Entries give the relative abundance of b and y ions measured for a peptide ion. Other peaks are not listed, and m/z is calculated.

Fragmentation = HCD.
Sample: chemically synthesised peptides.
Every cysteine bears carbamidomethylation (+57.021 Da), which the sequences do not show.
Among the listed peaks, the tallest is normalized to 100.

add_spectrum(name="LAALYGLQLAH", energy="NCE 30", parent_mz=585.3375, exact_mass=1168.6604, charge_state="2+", mass=[156.0768,185.1284,227.1139,256.1656,340.1979,369.2496,401.2163,457.7584,468.2565,493.2769,532.3130,581.3406,589.3344,638.3621,801.4254,830.4771,914.5094,985.5466,1056.5836], i=[17,78,15,100,15,13,13,4,10,1,2,9,2,60,74,4,19,24,9], ion=["y1","b2","y2","b3","y3","b4","y7^2","y8^2","y4","y9^2","b5","y5","b6","y6","y7","b8","y8","y9","y10"])

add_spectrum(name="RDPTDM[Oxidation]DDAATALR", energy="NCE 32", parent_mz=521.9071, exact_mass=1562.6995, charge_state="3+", mass=[175.1190,230.6475,272.1353,288.2030,359.2401,366.6527,369.1881,424.1662,460.2878,470.2358,481.6796,517.1982,531.3250,585.2627,602.3621,717.3890,732.2981,832.4159,847.3251,962.3520,1033.3892,1104.4263], i=[17,3,30,10,28,16,4,6,88,30,12,6,100,82,68,24,12,22,8,21,8,2], ion=["y1","y4^2","b2","y2","y3","b6^2","b3","b7^2","y4","b4","b8^2","b9^2","y5","b5","y6","y7","b6","y8","b7","b8","b9","b10"])

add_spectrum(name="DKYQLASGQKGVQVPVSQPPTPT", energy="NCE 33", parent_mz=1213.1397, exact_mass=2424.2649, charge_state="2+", mass=[217.1183,244.1292,318.1660,407.1925,415.2187,512.2715,535.2511,648.3351,719.3723,751.9017,800.4281,806.4043,923.4833,957.5076,991.4843,1119.5793,1275.6692,1403.7278,1502.7961], i=[13,1,2,1,3,100,1,1,3,1,1,2,6,1,2,3,3,2,5], ion=["y2","b2","y3","b3","y4","y5","b4","b5","b6","b14^2","b15^2","b7","y9","b18^2","b9","b10","b12","b13","b14"])

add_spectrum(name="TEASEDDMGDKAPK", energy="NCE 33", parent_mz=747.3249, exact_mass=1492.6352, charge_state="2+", mass=[147.1128,231.0975,244.1656,302.1347,315.2027,389.1667,431.2104,443.2976,488.7238,553.2451,558.3246,596.7612,615.3461,632.2797,633.2362,696.8010,746.3865,748.2632,861.4135,879.3036,976.4404,1051.3521,1105.4830,1179.4470,1192.5150,1250.4841,1263.5521], i=[6,100,55,30,17,7,1,21,3,6,3,24,17,60,2,11,20,5,18,2,30,5,19,2,36,16,43], ion=["y1","b2","y2","b3","y3","b4","y8^2","y4","y9^2","y10^2","y5","y11^2","y6","y12^2","b6","y13^2","y7","b7","y8","b8","y9","b10","y10","b11","y11","b12","y12"])

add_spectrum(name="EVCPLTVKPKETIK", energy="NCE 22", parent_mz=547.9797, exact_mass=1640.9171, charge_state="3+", mass=[147.1128,229.1183,389.1489,422.2686,471.8028,522.3266,578.8687,618.3821,627.3950,707.4103,715.4349,756.9445], i=[2,9,4,2,2,9,3,4,100,55,2,1], ion=["y1","b2","b3","y7^2","y8^2","y9^2","y10^2","y5","y11^2","y12^2","y6","y13^2"])

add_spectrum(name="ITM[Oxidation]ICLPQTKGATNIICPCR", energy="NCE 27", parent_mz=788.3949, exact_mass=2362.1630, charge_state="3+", mass=[215.1390,362.1744,432.2024,475.2585,592.2330,630.3279,705.3171,748.3732,773.3918,808.4058,818.4011,829.9338,864.9478,932.4441,944.9631,1001.5052,1074.5322,1075.0228,1125.5468,1161.5503], i=[18,29,24,12,24,12,47,18,6,100,6,12,18,18,59,41,6,24,12,6], ion=["b2","b3","y3","b4","y4","b11^2","y5","b6","b14^2","y14^2","y6","b15^2","y15^2","y7","y16^2","y17^2","b9","y18^2","y19^2","y10"])

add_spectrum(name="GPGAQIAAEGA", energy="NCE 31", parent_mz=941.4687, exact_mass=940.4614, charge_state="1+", mass=[212.1030,283.1401,411.1987,524.2827,595.3198,666.3569,795.3995,852.4210], i=[17,42,86,100,97,61,76,15], ion=["b3","b4","b5","b6","b7","b8","b9","b10"])

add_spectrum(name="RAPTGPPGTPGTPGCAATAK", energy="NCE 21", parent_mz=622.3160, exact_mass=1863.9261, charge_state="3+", mass=[290.6637,339.1901,367.7008,388.1920,418.2247,426.2459,438.7158,466.7511,483.2674,495.2618,515.7529,545.7856,566.2768,580.3202,678.3239,691.8403,734.3944,775.3767,835.4421,876.4244,933.4459,989.5163,1030.4987,1090.5640], i=[6,5,6,26,40,1,2,2,10,4,100,25,4,2,2,1,7,42,63,2,5,1,28,7], ion=["b6^2","b7^2","b8^2","y8^2","b9^2","b4","y9^2","b10^2","b5","b11^2","y11^2","b12^2","y12^2","b6","y7","y15^2","b8","y8","b9","y9","y10","b11","y11","b12"])

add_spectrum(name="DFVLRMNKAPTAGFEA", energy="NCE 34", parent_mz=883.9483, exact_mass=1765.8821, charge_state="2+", mass=[219.0975,263.1026,362.1711,366.1660,446.2322,494.2245,538.2895,631.3562,692.3250,762.3967,763.3621,774.9032,826.4349,839.4245,876.4396,1004.5346,1075.5717], i=[8,60,31,11,29,8,23,38,53,19,15,9,13,21,48,79,100], ion=["y2","b2","b3","y3","y9^2","y5","b9^2","b5","y7","b6","y8","b14^2","y15^2","b15^2","b7","b8","b9"])

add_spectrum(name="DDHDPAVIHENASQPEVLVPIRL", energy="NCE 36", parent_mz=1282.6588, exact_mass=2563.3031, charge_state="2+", mass=[288.2030,368.1201,483.1470,498.3398,580.1998,597.4083,651.2369,710.4923,750.3053,765.3344,809.5607,851.4678,863.3893,878.3821,908.0098,927.9163,957.5440,984.4583,1000.4483,1035.6561,1041.5890,1099.1024,1129.4908,1163.7147,1167.6318,1225.1454,1243.5338,1250.7467,1314.5709,1321.7838,1435.8268,1529.6615,1564.8694,1701.9282], i=[4,24,100,61,7,16,37,11,43,1,11,11,24,2,3,1,2,1,6,33,39,4,5,5,9,3,2,9,1,5,8,1,4,2], ion=["y2","b3","b4","y4","b5","y5","b6","y6","b7","b14^2","y7","y15^2","b8","b16^2","y16^2","b17^2","y17^2","b18^2","b9","y9","y19^2","y20^2","b10","y10","y21^2","y22^2","b11","y11","b12","y12","y13","b14","y14","y15"])

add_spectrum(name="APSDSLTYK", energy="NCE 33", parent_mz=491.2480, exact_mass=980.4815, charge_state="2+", mass=[147.1128,169.0972,256.1292,310.1761,411.2238,455.7295,524.3079,611.3399,726.3668,813.3989,910.4517], i=[22,14,1,22,21,82,5,20,22,100,12], ion=["y1","b2","b3","y2","y3","y8^2","y4","y5","y6","y7","y8"])

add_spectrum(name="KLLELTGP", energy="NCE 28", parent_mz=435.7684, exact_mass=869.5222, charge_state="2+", mass=[116.0706,173.0921,242.1863,274.1397,355.2704,387.2238,484.3130,516.2664,597.3970,698.4447,755.4662], i=[72,100,3,13,9,3,10,1,11,19,16], ion=["y1","y2","b2","y3","b3","y4","b4","y5","b5","b6","b7"])

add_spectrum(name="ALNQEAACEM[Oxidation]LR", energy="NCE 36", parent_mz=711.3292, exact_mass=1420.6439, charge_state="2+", mass=[175.1190,185.1284,288.2030,299.1714,398.1780,427.2299,435.2384,556.2725,564.2810,724.3116,795.3488,866.3859,995.4285,1123.4871,1237.5300], i=[56,63,22,29,5,7,20,12,29,54,85,100,56,17,7], ion=["y1","b2","y2","b3","y6^2","b4","y3","b5","y4","y5","y6","y7","y8","y9","y10"])

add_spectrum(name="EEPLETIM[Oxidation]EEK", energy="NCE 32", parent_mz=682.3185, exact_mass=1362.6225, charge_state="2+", mass=[147.1128,259.0925,276.1554,356.1452,405.1980,552.2334,553.2759,665.3174,766.3651,895.4077,959.4390,1008.4918,1105.5446], i=[7,19,8,2,6,19,100,12,40,58,3,26,27], ion=["y1","b2","y2","b3","y3","y4","y9^2","y5","y6","y7","b8","y8","y9"])